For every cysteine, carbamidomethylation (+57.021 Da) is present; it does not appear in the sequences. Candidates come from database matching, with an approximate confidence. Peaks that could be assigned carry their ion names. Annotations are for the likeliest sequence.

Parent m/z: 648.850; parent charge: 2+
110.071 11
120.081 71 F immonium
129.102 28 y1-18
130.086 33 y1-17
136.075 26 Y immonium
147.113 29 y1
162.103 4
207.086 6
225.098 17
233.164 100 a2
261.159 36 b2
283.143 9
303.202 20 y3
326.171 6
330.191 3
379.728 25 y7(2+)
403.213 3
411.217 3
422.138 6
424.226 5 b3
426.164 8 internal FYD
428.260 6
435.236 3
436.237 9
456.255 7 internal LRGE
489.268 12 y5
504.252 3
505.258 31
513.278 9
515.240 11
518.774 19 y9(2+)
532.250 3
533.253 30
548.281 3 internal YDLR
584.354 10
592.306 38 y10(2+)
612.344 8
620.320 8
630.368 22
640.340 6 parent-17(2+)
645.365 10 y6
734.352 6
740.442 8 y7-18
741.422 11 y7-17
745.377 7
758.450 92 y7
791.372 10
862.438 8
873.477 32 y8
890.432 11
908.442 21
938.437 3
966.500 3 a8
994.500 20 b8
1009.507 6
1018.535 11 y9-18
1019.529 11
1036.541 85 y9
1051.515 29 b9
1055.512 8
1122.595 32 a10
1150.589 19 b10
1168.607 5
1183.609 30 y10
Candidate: IFYDLRGEGVK
Assignment confidence: very high, 99%
Monoisotopic mass: 1295.6874 Da; Intensity explained: 73%; Bonds covered: 9 of 10; Protein: Lysine--tRNA ligase (KARS1, Q15046); Protein positions: 143-153; Neutral mass: 1295.685 Da; Residues whose order the peaks leave open: G7-E8

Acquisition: Sample: Homo sapiens. Method used for fragmentation: HCD.